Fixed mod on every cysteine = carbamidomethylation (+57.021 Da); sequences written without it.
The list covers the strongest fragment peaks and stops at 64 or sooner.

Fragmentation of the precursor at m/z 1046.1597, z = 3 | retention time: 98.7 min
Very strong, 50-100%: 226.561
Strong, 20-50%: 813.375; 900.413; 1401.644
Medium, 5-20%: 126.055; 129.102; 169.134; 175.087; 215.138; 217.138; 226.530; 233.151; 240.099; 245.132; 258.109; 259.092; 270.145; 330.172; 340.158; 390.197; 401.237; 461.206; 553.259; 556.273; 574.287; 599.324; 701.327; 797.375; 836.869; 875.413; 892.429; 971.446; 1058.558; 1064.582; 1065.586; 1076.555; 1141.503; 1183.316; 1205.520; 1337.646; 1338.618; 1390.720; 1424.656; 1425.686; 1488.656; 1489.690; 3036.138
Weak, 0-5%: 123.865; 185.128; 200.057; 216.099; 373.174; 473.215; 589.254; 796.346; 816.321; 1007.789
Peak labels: {"y3": 390.197, "y4": 553.259, "y6": 813.375, "y7": 900.413, "y8": 971.446, "y10": 1205.520, "y12": 1401.644, "y12 2+": 701.327, "y13": 1488.656, "y23 2+": 1338.618, "b2": 245.132, "b4": 461.206, "b5": 574.287, "b8": 892.429, "b10": 1076.555, "y1-H2O": 129.102, "y3-NH3": 373.174, "y6-NH3": 796.346, "y14-H2O 2+": 836.869, "b5-H2O": 556.273, "b8-NH3": 875.413, "a2": 217.138, "LA internal": 185.128, "TL internal": 215.138, "EQ-H2O internal": 240.099, "EQ internal": 258.109}
Hits:
1) MIDTLFNGLAIEQW(ox)SPVSM(ox)ASPYYNEK, confident, 99%
Modifications: oxidation on W14 and oxidation on M19
Molecular formula: C141H210N32O45S2
Calculated monoisotopic mass: 3135.4569 Da
Error: +0.1 ppm
Residues the ladder does not order: M1-I2, D3-T4, F6-G8, L9-A10, I11-W14, P16-V17, S18-M19, P22-Y23, N25-K27

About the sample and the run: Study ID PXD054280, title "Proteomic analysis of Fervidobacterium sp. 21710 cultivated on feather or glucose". Experimental condition: organism: Fervidobacterium sp; strain: DSM 21710; genome: CP126500. The protease used was trypsin. Instrument of acquisition: Orbitrap Exploris 480.